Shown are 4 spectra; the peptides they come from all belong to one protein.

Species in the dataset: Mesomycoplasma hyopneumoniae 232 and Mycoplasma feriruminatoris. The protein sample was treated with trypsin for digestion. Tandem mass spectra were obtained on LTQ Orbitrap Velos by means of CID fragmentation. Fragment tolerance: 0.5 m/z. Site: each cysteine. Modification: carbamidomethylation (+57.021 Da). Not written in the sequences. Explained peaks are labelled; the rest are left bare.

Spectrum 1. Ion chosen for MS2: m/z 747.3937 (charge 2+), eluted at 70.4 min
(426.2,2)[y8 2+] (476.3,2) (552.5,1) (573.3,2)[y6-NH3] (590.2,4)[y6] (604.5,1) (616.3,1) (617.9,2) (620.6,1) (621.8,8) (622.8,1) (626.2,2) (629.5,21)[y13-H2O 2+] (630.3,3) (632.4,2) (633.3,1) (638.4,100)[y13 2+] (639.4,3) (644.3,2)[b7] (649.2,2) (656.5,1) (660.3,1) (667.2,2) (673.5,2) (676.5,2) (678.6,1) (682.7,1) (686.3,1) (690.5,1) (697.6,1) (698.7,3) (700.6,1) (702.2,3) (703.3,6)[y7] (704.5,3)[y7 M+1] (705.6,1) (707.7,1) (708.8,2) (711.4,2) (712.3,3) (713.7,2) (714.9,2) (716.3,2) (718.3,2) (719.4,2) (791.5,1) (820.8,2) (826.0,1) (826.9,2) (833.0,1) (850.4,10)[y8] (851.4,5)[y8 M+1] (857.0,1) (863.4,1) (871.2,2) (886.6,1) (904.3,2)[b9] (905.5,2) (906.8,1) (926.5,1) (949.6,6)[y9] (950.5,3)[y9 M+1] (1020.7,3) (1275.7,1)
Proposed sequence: FAPGTAVFLNANSGK
Match probability: 99%

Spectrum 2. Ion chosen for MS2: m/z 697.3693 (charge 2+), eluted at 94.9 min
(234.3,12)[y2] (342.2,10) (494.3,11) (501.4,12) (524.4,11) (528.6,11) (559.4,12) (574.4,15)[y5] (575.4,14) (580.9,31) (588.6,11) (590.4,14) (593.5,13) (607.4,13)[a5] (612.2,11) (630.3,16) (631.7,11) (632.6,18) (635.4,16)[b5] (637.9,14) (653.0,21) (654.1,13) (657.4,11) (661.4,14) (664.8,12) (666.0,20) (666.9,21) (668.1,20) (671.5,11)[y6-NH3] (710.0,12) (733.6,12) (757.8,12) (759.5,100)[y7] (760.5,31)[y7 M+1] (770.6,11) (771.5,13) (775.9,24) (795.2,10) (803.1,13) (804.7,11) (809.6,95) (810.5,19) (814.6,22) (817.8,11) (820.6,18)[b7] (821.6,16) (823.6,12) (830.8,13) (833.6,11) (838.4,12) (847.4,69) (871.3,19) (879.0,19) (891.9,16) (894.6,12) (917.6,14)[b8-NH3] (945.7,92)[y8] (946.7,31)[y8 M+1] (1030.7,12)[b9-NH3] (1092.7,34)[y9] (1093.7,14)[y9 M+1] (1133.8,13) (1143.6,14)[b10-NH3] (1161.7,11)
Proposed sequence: IGMFWANNLISK
Match probability: 99%

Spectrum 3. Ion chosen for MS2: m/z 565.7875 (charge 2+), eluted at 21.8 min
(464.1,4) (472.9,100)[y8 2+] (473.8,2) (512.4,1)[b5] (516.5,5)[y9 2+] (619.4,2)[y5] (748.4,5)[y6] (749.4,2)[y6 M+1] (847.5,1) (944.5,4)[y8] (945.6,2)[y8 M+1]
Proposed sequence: VSPVEENTQK
Match probability: 99%

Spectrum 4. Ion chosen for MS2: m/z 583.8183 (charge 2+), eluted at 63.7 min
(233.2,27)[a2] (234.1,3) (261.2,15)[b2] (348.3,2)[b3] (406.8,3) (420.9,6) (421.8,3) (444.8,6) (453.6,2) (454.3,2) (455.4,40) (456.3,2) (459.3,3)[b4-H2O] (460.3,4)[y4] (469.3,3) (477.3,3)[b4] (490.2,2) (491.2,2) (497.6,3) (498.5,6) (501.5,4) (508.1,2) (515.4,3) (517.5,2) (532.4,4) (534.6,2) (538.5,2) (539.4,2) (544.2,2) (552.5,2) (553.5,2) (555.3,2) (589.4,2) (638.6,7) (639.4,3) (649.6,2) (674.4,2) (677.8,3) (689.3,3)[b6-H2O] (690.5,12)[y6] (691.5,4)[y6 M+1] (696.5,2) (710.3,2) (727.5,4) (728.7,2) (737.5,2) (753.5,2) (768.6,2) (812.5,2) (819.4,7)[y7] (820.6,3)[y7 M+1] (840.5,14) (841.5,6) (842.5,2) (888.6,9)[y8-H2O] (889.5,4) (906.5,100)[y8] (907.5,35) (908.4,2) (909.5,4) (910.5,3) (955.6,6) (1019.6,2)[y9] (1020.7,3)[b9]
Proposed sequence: FISETESLIK
Match probability: 99%

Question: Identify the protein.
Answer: Uncharacterized protein (mhp366, Q600T8, Mesomycoplasma hyopneumoniae).

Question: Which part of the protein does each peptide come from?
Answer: VSPVEENTQK (60-69), FAPGTAVFLNANSGK (245-259), FISETESLIK (378-387), IGMFWANNLISK (449-460).

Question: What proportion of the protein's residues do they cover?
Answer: Covered residues: 47/555 (8%).